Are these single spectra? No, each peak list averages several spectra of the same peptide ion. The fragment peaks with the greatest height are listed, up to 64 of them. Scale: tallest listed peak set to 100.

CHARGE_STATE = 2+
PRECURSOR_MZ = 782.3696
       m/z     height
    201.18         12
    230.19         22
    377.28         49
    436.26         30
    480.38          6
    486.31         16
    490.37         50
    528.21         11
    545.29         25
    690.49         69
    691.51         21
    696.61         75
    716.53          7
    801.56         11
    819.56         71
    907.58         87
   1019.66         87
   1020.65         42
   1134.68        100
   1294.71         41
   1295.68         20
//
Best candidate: DGPC(+57.02)DLSETVLTTR (0.99)
Calculated monoisotopic mass: 1562.7246 Da
Cleavages seen: 8 of 13
Peak identities: 1134.68 = y10, 1019.66 = y9, 696.61 = y12(2+), 819.56 = y7, 690.49 = y6, 490.37 = y4, 377.28 = y3, 1020.65 = y9 M+1, 1294.71 = y11, 545.29 = b5, 691.51 = y6 M+1, 1295.68 = y11 M+1, 801.56 = y7-18, 528.21 = b5-17

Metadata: The analysed material came from Zea mays. Which fragmentation method? HCD. Fragment m/z values are accurate only to about 0.5.